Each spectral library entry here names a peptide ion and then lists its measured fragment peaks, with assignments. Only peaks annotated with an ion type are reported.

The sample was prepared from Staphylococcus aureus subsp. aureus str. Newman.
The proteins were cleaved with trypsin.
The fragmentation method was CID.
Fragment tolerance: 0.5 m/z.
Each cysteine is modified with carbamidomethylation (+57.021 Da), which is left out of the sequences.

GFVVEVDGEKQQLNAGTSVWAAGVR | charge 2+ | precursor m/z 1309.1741
1188.7	999 "y12 or b11"
1429.9	930 "y14"
1557.9	795 "y15"
936.7	665 "y18^2"
1003.6	621 "y10"
1074.6	596 "y11"
1872.0	563 "y18"
1686.0	513 "y16"
1430.9	486 "y14 iso1"
1873.2	461 "y18 iso1"
1559.0	334 "y15 iso1"
1043.7	328 "y20^2"
1412.8	307 "y14-NH3 or b13-NH3"
1987.1	281 "y19"
1170.8	242 "b11-H2O or y12-H2O"
1004.6	213 "y10 iso1"
1075.6	190 "y11 iso1"
659.4	188 "y6"
758.6	179 "y7"
1543.9	178 "b14"
845.5	168 "y8"
1687.0	164 "y16 iso1"
1207.3	145 "y23^2"
1668.9	135 "y16-NH3"
1301.8	126 "y13"
1614.9	117 "b15"
403.2	106 "b4"
1988.1	102 "y19 iso1"
1401.8	88 "a13"
473.3	84 "y5"
946.6	81 "y9"
1815.1	80 "y17"
1616.0	80 "b15 iso1"
986.6	77 "y10-NH3"
1042.5	71 "b10-H2O"
1941.9	70 "b19-NH3"
1816.2	62 "y17 iso1"
1960.1	60 "b19 iso1"
1855.1	57 "y18-NH3"
1959.2	55 "b19"
770.4	55 "y15-H2O^2"
641.4	54 "y6-H2O"
914.4	54 "b9-H2O"
Confidence: 99%

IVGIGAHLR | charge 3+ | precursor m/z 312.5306
362.3	999 "y7^2"
411.8	194 "y8^2"
185.2	141 "a2 or y5^3"
213.1	130 "b2"
175.1	32 "y1"
277.2	29 "y5^2"
553.4	25 "y5"
Confidence: 99%

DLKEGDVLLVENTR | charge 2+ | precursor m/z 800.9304
687.0	999 "y12^2"
743.5	989 "y13^2"
1115.7	953 "y10"
844.5	716 "y7"
1244.7	711 "y11"
943.6	620 "y8"
519.3	473 "y4"
618.4	452 "y5"
731.5	416 "y6"
658.4	258 "b6"
757.5	241 "b7"
1082.6	240 "b10"
983.6	169 "b9"
1058.7	159 "y9"
486.3	157 "b4"
390.2	127 "y3"
1245.8	113 "y11 iso1"
739.5	113 "b7-H2O"
1116.8	108 "y10 iso1"
944.6	98 "y8 iso1"
870.5	97 "b8"
543.3	97 "b5"
468.3	75 "b4-H2O"
845.6	73 "y7 iso1"
1064.6	58 "b10-H2O"
640.4	57 "b6-H2O"
713.5	56 "y6-H2O"
619.4	54 "y5 iso1"
984.6	54 "b9 iso1"
732.5	52 "y6 iso1"
Confidence: 99%

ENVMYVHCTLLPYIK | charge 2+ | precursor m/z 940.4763
520.4	999 "y4"
1144.7	931 "y9"
1360.7	870 "b11"
1361.7	749 "b11 iso1"
1145.7	543 "y9 iso1"
1243.8	467 "y10"
819.2	380 "y13^2"
1244.8	378 "y10 iso1"
931.7	302 "prec-H2O^2"
1343.7	295 "b11-NH3"
1007.6	292 "y8"
1342.7	271 "b11-H2O"
769.6	266 "y12^2"
1229.5	254 "b10-H2O"
1406.8	241 "y11"
521.4	230 "y4 iso1"
1247.6	226 "b10"
619.4	187 "b5-H2O"
1407.8	187 "y11 iso1"
704.1	163 "y11^2"
1537.9	154 "y12"
637.4	151 "b5"
873.6	149 "b7"
573.1	107 "y9^2"
736.5	107 "b6"
1008.7	103 "y8 iso1"
746.5	102 "y6"
1248.7	102 "b10 iso1"
1033.6	101 "b8"
456.3	99 "b4-H2O"
719.5	97 "b6-NH3"
633.6	96 "y5"
1134.6	87 "b9"
729.6	83 "b12^2 or y6-NH3"
1734.0	80 "b14 or y14-NH3"
874.6	77 "b7 iso1"
1332.8	61 "a11"
343.1	52 "b3"
423.3	50 "y3"
1539.0	49 "y12 iso1"
845.5	47 "a7"
1034.6	39 "b8 iso1"
Confidence: 99%

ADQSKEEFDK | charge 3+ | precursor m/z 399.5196
505.8	999 "y8^2"
563.3	607 "y9^2"
441.7	365 "y7^2"
538.3	256 "y4"
187.1	183 "b2"
409.3	69 "y3"
667.3	52 "y5"
315.1	32 "b3"
147.1	25 "y1"
Confidence: 98%